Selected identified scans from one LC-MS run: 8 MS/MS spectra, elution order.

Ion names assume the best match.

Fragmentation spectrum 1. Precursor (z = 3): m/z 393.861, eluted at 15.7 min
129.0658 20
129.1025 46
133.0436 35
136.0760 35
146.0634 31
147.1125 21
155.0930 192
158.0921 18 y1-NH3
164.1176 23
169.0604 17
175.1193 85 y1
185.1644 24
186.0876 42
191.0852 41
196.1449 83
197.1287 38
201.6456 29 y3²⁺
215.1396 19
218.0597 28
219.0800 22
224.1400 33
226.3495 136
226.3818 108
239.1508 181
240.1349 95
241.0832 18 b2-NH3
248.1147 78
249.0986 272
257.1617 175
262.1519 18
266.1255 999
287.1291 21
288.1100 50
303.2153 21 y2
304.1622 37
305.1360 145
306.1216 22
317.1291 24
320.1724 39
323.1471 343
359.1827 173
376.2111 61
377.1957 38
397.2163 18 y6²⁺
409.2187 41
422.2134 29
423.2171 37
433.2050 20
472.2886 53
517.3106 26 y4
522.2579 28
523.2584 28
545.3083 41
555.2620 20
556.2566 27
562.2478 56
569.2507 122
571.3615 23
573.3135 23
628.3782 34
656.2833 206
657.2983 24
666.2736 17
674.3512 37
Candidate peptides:
* QEEFEDVKR (prob. 90%)

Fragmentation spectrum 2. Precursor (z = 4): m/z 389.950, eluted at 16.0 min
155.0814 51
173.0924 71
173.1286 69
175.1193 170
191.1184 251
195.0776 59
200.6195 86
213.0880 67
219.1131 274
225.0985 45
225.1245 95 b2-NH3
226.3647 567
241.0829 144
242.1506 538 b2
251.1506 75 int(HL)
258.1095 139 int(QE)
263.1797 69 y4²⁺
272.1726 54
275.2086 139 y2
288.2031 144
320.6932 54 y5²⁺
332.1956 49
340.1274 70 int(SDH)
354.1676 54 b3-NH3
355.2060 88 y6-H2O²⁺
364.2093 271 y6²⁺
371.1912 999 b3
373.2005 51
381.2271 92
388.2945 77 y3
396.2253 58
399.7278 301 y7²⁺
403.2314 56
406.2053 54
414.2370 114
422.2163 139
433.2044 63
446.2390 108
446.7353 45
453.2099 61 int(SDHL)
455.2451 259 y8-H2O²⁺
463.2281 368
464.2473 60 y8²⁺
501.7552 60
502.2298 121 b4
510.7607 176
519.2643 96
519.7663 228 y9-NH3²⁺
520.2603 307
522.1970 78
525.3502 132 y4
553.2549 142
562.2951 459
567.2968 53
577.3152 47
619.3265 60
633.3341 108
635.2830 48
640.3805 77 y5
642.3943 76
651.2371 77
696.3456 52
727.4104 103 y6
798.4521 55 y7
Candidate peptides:
* IQEMQEASDHLKK (prob. 99%)

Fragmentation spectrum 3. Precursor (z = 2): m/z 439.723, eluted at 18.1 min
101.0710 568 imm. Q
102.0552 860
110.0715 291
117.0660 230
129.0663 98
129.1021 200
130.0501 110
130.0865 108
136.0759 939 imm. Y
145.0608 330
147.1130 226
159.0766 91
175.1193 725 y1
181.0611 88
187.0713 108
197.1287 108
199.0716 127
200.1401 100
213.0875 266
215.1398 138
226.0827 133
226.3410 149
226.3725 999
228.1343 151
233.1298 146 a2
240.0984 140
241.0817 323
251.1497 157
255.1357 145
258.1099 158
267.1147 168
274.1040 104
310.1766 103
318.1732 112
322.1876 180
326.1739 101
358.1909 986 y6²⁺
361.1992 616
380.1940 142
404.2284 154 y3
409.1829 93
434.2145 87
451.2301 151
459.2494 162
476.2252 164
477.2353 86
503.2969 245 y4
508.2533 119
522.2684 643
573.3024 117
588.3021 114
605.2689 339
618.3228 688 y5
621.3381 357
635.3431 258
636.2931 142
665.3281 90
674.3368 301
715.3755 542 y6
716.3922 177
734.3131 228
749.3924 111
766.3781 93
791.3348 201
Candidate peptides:
* YPDVQTR (prob. 95%)

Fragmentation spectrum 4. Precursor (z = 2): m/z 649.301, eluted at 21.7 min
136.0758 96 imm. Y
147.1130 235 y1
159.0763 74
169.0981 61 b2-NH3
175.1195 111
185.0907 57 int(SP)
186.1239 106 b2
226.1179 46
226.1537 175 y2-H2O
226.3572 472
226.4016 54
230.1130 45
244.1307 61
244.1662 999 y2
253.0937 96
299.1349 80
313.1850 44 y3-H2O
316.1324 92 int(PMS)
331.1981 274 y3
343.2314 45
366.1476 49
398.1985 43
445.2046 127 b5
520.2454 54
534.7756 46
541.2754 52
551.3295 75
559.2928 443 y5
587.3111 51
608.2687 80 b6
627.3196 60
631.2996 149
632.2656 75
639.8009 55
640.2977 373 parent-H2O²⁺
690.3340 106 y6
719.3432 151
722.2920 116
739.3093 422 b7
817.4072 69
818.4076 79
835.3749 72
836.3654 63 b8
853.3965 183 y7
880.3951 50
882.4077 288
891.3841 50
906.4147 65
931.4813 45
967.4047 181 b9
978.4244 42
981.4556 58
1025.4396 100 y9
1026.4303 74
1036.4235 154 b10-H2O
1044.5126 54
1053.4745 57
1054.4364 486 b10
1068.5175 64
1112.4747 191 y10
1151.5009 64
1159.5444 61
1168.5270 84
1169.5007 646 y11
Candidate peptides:
* KGSGDYMPMSPK (prob. 99%)

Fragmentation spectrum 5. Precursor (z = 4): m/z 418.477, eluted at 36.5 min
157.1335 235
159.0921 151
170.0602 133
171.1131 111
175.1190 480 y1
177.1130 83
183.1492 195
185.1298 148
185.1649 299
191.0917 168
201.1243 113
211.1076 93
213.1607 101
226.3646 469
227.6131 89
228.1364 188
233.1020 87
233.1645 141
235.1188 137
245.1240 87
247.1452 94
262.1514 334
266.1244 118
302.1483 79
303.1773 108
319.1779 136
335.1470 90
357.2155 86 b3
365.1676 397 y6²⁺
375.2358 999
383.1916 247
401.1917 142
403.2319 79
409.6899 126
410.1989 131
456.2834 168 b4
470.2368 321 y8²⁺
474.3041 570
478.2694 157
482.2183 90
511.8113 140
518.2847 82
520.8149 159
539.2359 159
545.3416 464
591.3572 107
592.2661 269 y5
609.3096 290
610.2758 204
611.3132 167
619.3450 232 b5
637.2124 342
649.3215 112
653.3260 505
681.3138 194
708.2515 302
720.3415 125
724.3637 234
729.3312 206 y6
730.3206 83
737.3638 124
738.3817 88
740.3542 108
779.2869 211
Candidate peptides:
* KIDVYLPLHSSQDR (prob. 99%)

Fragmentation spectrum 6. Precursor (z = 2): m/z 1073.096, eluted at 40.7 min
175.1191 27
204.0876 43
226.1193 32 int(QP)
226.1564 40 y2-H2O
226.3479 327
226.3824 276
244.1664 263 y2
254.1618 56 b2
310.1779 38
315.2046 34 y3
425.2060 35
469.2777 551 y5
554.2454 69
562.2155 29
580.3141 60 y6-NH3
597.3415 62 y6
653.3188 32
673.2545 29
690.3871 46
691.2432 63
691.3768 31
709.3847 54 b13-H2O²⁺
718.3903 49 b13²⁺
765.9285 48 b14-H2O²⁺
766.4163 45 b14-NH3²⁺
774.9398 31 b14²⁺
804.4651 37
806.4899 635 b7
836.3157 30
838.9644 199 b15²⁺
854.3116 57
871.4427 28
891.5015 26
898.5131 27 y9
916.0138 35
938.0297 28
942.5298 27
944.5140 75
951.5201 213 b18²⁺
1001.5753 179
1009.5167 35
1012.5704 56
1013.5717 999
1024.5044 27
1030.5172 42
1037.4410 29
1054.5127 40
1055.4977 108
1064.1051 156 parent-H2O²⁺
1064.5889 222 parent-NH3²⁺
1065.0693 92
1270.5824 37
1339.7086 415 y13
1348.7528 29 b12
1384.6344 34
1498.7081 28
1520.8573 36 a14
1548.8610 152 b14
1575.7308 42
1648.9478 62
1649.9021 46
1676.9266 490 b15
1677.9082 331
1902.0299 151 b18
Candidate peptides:
* RPKPLVDPAC[Carbamidomethyl]ITSIQPGAPK (prob. 90%)

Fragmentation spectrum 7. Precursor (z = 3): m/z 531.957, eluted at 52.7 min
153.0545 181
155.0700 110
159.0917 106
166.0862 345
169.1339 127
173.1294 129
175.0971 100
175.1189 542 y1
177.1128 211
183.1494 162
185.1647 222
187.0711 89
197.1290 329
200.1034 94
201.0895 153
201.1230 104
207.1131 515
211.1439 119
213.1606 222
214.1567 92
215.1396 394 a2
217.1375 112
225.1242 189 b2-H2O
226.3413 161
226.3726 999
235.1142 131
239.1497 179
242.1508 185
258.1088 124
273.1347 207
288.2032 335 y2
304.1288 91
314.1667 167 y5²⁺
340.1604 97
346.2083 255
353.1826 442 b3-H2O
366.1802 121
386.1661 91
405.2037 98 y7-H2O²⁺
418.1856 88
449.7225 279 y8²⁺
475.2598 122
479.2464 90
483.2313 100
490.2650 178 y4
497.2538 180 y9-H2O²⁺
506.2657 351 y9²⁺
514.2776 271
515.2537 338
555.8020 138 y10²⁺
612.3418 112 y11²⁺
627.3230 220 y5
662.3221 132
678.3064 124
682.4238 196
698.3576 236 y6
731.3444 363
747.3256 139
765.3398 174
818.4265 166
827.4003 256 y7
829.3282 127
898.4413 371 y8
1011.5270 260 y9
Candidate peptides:
* ELQLVLAEAHDSLR (prob. 99%)

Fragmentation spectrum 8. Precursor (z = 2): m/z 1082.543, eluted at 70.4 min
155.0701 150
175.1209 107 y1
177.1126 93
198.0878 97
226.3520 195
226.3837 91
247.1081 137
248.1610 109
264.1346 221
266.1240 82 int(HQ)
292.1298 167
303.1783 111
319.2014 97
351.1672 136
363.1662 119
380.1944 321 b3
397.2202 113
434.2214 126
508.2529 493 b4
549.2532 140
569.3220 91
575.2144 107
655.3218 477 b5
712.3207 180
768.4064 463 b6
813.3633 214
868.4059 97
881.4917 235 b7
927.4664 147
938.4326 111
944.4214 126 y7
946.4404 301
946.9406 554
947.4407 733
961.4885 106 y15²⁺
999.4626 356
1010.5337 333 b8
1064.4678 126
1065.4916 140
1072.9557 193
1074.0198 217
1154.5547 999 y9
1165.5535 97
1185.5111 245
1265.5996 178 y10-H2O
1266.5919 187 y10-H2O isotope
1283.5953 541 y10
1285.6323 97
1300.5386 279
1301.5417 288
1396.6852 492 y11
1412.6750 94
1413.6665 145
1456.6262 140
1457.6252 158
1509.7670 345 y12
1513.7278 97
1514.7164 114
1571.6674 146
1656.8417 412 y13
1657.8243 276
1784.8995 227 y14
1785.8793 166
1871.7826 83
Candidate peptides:
* [Acetyl]-SLHQFLLEPITC[Carbamidomethyl]HAWNR (prob. 99%)

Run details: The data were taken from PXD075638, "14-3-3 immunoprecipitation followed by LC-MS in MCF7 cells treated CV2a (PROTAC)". The sample was sourced from Homo sapiens. Pan-14-3-3 antibody immunoprecipitation from 1 mg lysate on protein A/G magnetic beads, on-bead trypsin digestion, C18 desalting; nanoLC C18 50 cm, 68 min gradient, Orbitrap Exploris 480, DDA HCD positive mode. Sample details: strain: MCF7; material: cells; extract: pan-14-3-3 immunoprecipitation. The enzyme used for digestion was trypsin. Which instrument and fragmentation? Orbitrap Exploris 480 and HCD.